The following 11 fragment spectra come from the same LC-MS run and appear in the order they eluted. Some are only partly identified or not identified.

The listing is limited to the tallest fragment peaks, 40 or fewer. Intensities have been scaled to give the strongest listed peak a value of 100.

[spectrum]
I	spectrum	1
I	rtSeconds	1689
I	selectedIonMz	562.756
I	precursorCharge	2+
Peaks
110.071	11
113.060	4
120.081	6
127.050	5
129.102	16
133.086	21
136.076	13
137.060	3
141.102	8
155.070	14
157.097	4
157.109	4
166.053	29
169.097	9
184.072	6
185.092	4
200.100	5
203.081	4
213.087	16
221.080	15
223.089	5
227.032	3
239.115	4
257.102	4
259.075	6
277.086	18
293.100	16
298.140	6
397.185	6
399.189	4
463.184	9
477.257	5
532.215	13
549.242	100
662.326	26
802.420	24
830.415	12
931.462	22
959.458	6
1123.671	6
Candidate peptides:
1. RNYDIPAEM(ox): almost certain
Source protein: Chloride intracellular channel protein 5 (CLIC5, Q9NZA1); Protein positions: 362-370; Order not fixed by the main ion series: R1-D4, P6-A7
Annotation: 166.053 [y1+ +M(ox)], 463.184 [y4+ +PAE], 549.242 [b4+], 662.326 [b5+ +I], 830.415 [b7+ +PA], 959.458 [b8+ +E], 277.086 [y2-H2O+], 399.189 [y4-CH4SO+], 532.215 [b4-NH3+], 802.420 [a7+], 931.462 [a8+], 141.102 [int. PA-CO], 169.097 [int. PA], 298.140 [int. PAE], 136.076 [Imm-Y]

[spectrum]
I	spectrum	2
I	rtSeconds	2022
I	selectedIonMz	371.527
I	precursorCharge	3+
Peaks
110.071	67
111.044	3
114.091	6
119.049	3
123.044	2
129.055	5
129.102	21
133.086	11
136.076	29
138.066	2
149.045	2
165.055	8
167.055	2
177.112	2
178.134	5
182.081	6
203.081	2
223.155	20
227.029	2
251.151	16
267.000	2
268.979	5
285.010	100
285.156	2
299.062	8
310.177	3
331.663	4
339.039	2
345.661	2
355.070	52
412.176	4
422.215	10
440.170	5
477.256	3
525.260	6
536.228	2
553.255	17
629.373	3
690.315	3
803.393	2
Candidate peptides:
1. HIGNMHLKY: almost certain
Source protein: Ankyrin repeat and KH domain-containing protein 1 (ANKHD1, Q8IWZ3); Protein positions: 2532-2540; Order not fixed by the main ion series: H1-I2, G3-N4
Annotation: 182.081 [y1+ +Y], 310.177 [y2+ +K], 251.151 [b2+ +HI], 422.215 [b4+ +GN], 553.255 [b5+ +M], 690.315 [b6+ +H], 345.661 [b6++], 803.393 [b7+ +L], 536.228 [b5-NH3+], 223.155 [a2+], 525.260 [a5+], 285.156 [int. IGN], 440.170 [int. GNMH], 110.071 [Imm-H], 136.076 [Imm-Y]

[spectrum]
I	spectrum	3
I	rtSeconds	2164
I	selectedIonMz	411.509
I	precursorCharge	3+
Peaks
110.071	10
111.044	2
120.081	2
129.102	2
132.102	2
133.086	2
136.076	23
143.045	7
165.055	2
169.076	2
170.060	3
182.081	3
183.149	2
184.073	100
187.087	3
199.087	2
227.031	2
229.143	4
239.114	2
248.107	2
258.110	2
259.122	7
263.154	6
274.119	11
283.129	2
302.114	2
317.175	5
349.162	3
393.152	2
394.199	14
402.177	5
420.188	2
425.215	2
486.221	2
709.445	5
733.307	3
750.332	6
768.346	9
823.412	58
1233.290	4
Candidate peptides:
1. DWYPNHHTY: almost certain
Source protein: Small ribosomal subunit protein mS33 (MRPS33, Q9Y291); Protein positions: 50-58; Order not fixed by the main ion series: D1-W2, P4-H6
Annotation: 182.081 [y1+ +Y], 283.129 [y2+ +T], 420.188 [y3+ +H], 768.346 [y6+ +PNH], 302.114 [b2+ +DW], 402.177 [y3-H2O+], 750.332 [y6-H2O+], 274.119 [a2+], 349.162 [int. PNH], 486.221 [int. PNHH], 110.071 [Imm-H], 136.076 [Imm-Y]

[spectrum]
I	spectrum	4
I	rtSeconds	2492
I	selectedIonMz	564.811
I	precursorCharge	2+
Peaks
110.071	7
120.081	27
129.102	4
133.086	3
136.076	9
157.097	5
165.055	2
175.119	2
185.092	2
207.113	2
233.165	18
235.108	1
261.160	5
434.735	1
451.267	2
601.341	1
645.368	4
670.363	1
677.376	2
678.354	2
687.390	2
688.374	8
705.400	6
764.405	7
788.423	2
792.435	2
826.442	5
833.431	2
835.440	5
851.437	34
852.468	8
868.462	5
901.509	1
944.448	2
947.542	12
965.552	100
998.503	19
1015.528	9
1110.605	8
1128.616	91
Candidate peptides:
1. LFSSSRLRY: almost certain
Source protein: Pumilio homolog 1 (PUM1, Q14671); Protein positions: 811-819; Order not fixed by the main ion series: S3-R6, L7-R8
Annotation: 451.267 [y3+ +LRY], 868.462 [y7+], 434.735 [y7++], 1015.528 [y8+ +F], 261.160 [b2+ +LF], 678.354 [b6+], 947.542 [b8+ +LR], 677.376 [y5-NH3+], 764.405 [y6-NH3+], 851.437 [y7-NH3+], 998.503 [y8-NH3+], 233.165 [a2+], 1128.616 [p+], 120.081 [Imm-F], 136.076 [Imm-Y]

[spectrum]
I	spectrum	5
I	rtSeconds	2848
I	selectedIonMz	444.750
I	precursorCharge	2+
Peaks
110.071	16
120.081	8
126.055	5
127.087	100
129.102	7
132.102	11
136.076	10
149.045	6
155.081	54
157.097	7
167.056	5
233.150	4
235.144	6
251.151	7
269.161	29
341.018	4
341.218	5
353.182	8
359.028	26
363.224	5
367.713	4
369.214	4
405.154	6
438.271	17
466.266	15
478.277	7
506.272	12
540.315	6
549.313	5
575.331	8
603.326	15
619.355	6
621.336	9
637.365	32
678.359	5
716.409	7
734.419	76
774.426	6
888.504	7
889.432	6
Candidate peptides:
1. GPPPTGLHL: almost certain
Source protein: DENN domain-containing protein 4B (DENND4B, O75064); Protein positions: 1417-1425; Order not fixed by the main ion series: G1-P2, T5-L7
Annotation: 132.102 [y1+ +L], 269.161 [y2+ +H], 540.315 [y5+ +TGL], 637.365 [y6+ +P], 734.419 [y7+ +P], 367.713 [y7++], 155.081 [b2+ +GP], 251.151 [y2-H2O+], 619.355 [y6-H2O+], 716.409 [y7-H2O+], 127.087 [a2+], 353.182 [int. PPTG], 369.214 [int. PTGL], 466.266 [int. PPTGL], 506.272 [int. PTGLH], 603.326 [int. PPTGLH], 110.071 [Imm-H]

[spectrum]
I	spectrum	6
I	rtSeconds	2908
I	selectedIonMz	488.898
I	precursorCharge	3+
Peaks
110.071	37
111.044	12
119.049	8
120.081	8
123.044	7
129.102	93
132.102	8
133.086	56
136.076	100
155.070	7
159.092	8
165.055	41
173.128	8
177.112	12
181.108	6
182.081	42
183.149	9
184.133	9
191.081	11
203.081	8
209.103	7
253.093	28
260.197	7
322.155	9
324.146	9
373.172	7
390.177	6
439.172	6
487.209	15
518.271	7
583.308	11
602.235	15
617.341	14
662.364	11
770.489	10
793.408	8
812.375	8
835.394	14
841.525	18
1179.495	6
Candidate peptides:
1. YWHDPIKEDVY: highly likely
Source protein: Palmitoyl-protein thioesterase 1 (PPT1, P50897); Protein positions: 185-195; Order not fixed by the main ion series: Y1-H3, P5-I6, K7-V10
Annotation: 182.081 [y1+ +Y], 487.209 [b3+ +YWH], 602.235 [b4+ +D], 812.375 [b6+ +PI], 322.155 [a2+], 373.172 [int. KED], 439.172 [int. WHD], 583.308 [int. PIKED], 110.071 [Imm-H], 136.076 [Imm-Y], 159.092 [Imm-W]

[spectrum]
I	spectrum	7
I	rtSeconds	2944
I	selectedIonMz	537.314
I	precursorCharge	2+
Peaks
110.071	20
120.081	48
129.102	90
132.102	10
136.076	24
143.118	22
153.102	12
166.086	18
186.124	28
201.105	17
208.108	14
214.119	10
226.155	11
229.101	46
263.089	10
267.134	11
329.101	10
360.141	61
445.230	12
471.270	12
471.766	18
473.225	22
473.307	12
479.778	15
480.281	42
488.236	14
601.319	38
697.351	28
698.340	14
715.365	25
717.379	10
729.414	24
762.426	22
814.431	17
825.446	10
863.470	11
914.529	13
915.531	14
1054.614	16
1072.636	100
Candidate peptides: unassigned

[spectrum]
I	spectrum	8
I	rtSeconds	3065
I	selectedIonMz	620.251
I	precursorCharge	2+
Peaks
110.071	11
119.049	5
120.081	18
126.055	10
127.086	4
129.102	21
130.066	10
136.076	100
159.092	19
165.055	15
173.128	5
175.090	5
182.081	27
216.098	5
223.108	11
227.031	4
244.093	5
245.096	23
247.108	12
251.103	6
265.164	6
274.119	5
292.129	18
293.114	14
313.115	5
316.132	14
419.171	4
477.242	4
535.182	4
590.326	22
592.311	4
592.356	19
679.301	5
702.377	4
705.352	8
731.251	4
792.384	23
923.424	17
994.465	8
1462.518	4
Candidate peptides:
1. WSYDQSYQY: highly likely
Source protein: Runt-related transcription factor 1 (RUNX1, Q01196); Protein positions: 252-260; Order not fixed by the main ion series: W1-S2, Y3-Q8
Annotation: 182.081 [y1+ +Y], 274.119 [b2+ +WS], 292.129 [y2-H2O+], 293.114 [y2-NH3+], 419.171 [b3-H2O+], 136.076 [Imm-Y], 159.092 [Imm-W]

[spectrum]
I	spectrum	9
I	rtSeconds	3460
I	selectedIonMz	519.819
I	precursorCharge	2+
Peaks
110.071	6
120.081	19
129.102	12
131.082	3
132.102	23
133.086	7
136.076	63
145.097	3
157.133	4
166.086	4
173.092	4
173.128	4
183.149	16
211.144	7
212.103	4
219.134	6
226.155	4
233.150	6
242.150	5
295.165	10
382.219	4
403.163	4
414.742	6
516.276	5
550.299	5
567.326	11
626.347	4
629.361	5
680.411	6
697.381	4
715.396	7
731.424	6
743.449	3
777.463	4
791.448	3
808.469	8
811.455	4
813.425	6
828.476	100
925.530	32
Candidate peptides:
1. KPNLNLQVL: highly likely
Source protein: UDP-glucose 6-dehydrogenase (UGDH, O60701); Protein positions: 149-157; Order not fixed by the main ion series: K1-P2, N3-N5
Annotation: 132.102 [y1+ +L], 226.155 [b2+ +KP], 567.326 [b5+ +NLN], 680.411 [b6+ +L], 808.469 [b7+ +Q], 550.299 [b5-NH3+], 791.448 [b7-NH3+]

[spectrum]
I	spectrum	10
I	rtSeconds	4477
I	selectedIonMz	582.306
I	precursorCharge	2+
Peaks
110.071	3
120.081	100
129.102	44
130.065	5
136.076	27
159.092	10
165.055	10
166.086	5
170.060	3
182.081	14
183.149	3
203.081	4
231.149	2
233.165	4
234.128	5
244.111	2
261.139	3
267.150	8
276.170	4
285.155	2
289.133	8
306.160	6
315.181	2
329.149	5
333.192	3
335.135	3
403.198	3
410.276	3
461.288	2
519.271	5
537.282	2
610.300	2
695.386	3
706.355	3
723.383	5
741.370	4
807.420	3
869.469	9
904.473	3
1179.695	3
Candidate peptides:
1. FFKGFKWGF: almost certain
Source protein: NADH dehydrogenase [ubiquinone] 1 beta subcomplex subunit 3 (NDUFB3, O43676); Protein positions: 67-75; Order not fixed by the main ion series: G4-F5, K6-G8
Annotation: 166.086 [y1+ +F], 537.282 [y4+ +KWG], 741.370 [y6+ +GF], 869.469 [y7+ +K], 519.271 [y4-H2O+], 610.300 [b5-NH3+], 267.150 [a2+], 276.170 [int. FK], 315.181 [int. KW], 333.192 [int. FKG], 461.288 [int. KGFK], 120.081 [Imm-F], 159.092 [Imm-W]

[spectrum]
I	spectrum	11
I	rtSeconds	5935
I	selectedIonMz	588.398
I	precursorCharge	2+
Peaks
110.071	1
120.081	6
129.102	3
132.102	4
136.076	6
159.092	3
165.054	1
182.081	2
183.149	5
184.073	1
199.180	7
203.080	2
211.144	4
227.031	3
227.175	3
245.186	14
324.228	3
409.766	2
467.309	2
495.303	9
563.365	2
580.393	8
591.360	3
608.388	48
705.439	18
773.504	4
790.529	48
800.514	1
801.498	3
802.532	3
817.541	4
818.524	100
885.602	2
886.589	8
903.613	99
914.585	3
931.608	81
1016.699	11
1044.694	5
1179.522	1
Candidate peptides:
1. RPQLLPLLLL: highly likely
2. QRPLLPLLLL: less likely
The evidence is split between these peptides.
Source protein: Receptor activity-modifying protein 3 (RAMP3, O60896); Protein positions: 8-17; Order not fixed by the main ion series: R1-L4
Annotation, taking the likeliest candidate: 132.102 [y1+ +L], 245.186 [y2+ +L], 495.303 [b4+], 608.388 [b5+ +L], 705.439 [b6+ +P], 818.524 [b7+ +L], 409.766 [b7++], 931.608 [b8+ +L], 1044.694 [b9+ +L], 227.175 [y2-H2O+], 591.360 [b5-NH3+], 800.514 [b7-H2O+], 801.498 [b7-NH3+], 914.585 [b8-NH3+], 467.309 [a4+], 580.393 [a5+], 790.529 [a7+], 903.613 [a8+], 1016.699 [a9+], 183.149 [int. LP-CO], 211.144 [int. LP], 324.228 [int. LLP]

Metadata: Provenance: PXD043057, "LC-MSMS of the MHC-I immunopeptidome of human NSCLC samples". Origin (species): Homo sapiens. Proteogenomic study of the MHC class I immunopeptidome of primary non-small cell lung cancer tumors, using sample-specific RNA-seq databases to identify MHC I-associated peptides and classify them as mutated or unmutated tumor antigens. All runs are tumor samples from individual patients, some injected twice, with no treatment or control groups. The sample: material: lung tumor tissue; clinical group: non-small cell lung carcinoma; extract: MHC class I immunoprecipitation (W6/32), eluted peptides. Sample preparation did not include digestion with a protease. Acquisition was done on orbitrap.